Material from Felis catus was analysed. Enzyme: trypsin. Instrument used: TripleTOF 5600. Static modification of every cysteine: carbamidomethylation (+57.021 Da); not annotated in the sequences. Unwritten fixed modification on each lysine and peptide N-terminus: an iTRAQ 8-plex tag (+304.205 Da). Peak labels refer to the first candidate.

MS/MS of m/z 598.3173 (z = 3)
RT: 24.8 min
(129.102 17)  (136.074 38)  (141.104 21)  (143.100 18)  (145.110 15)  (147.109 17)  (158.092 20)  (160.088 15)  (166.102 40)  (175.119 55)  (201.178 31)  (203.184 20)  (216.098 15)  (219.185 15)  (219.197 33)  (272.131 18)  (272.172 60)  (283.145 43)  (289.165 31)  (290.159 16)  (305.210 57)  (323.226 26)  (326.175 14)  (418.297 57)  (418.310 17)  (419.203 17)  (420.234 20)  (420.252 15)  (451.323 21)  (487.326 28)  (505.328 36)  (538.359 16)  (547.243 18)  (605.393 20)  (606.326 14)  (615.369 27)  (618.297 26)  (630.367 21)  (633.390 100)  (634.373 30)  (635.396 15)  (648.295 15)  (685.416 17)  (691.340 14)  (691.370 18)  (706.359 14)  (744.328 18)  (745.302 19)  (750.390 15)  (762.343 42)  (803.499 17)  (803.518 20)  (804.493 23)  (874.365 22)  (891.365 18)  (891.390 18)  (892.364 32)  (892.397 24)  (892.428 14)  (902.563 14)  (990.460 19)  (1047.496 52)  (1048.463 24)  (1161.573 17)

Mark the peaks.
m/z 175.119: y1 +R
m/z 289.165: y2 +N
m/z 547.243: y4 +EE
m/z 648.295: y5 +T
m/z 762.343: y6 +N
m/z 891.390: y7 +E
m/z 990.460: y8 +V
m/z 418.297: b1 +L
m/z 505.328: b2 +S
m/z 633.390: b3 +Q
m/z 803.499: b5 +IG
m/z 902.563: b6 +V
m/z 158.092: y1-NH3
m/z 272.131: y2-NH3
m/z 744.328: y6-H2O
m/z 745.302: y6-NH3
m/z 874.365: y7-NH3
m/z 487.326: b2-H2O
m/z 615.369: b3-H2O
m/z 605.393: a3

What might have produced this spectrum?
LSQIGVENTEENR (confidence 0.99)

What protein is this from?
Fructose-bisphosphate aldolase (ALDOC, A0ABI7ZFD5), residues 44 to 56.

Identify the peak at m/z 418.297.
That peak, m/z 418.297, is b1: the first residue (L), charge 1+.

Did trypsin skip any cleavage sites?
None.